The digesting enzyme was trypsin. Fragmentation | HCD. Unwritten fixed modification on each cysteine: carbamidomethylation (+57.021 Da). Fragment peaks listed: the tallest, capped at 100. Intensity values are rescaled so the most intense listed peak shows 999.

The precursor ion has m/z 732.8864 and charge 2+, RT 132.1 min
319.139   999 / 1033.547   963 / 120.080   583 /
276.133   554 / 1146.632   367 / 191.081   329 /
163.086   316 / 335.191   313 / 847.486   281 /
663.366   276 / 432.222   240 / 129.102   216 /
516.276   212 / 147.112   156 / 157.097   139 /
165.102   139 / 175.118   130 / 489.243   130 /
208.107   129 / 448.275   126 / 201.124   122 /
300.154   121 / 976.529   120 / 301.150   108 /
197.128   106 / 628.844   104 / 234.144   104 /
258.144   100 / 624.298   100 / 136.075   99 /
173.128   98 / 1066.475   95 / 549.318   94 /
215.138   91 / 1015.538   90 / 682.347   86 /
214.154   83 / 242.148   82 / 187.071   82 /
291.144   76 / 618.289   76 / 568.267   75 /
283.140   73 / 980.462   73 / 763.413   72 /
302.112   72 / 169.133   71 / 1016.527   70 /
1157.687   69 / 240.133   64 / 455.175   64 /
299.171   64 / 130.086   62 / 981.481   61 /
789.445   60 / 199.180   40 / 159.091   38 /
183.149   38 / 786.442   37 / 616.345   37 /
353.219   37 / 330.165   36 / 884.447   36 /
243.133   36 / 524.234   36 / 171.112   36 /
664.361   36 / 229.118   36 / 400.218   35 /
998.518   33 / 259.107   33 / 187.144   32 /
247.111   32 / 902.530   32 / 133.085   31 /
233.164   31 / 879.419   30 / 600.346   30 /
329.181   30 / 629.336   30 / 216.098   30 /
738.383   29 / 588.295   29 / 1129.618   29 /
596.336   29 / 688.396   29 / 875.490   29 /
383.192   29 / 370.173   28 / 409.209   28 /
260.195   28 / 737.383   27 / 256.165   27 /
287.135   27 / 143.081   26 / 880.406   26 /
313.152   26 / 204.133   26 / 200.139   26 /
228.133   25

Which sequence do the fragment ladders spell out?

Precursor m/z = 732.8864, charge = 2+, neutral mass = 1463.758 Da.

y series, read from the C-terminus, starting from water plus a proton (19.018):
y1 147.112: +128.094 = K
y2 234.144: +87.032 = S
y3 335.191: +101.047 = T
y4 448.275: +113.084 = L/I
y5 549.318: +101.043 = T
y6 663.366: +114.048 = N
y8 847.486: +184.120 = a mass that would fit A + L/I
y9 976.529: +129.043 = E
y10 1033.547: +57.018 = G
y11 1146.632: +113.085 = L/I
Whole peptide (MH+) minus the last y ion: 318.13 = a gap, left open

Stepping through the b ions from the N-terminus, beginning from a proton (1.007):
b1 191.081: +190.074 = F with the terminal +43.01
b2 319.139: +128.058 = Q
b3 432.222: +113.083 = L/I
b4 489.243: +57.021 = G
b5 618.289: +129.046 = E

Putting the steps together: (carb)-FQLGE<gap 184.120>NTLTSK. This is not a full sequence. Each L may be isoleucine.

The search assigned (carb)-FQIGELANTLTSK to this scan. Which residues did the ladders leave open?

- LA: calculated 184.121, observed 184.120
Total: 1463.762 Da calculated, 1463.758 Da from the precursor.

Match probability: 99%
Ion assignments: {"imm. F": 120.08, "y1-H2O+": 129.10, "y1-NH3+": 130.09, "y1+": 147.11, "a1+": 163.09, "int IG": 171.11, "int GE": 187.07, "int TL-CO": 187.14, "b1+": 191.08, "int TL-H2O": 197.13, "int QI-CO": 214.15, "int TL": 215.14, "int NT": 216.10, "y2+": 234.14, "int QI": 242.15, "int EL": 243.13, "int ANT": 287.14, "a2+": 291.14, "int QIG": 299.17, "int IGE": 300.15, "b2-NH3+": 302.11, "b2+": 319.14, "int NTL": 329.18, "y3+": 335.19, "int LANT": 400.22, "b3+": 432.22, "y4+": 448.28, "b4+": 489.24, "y5+": 549.32, "b5+": 618.29, "y12-H2O++": 628.84, "y12-NH3++": 629.34, "y6+": 663.37, "y8+": 847.49, "y9+": 976.53, "y10-H2O+": 1015.54, "y10-NH3+": 1016.53, "y10+": 1033.55, "y11+": 1146.63}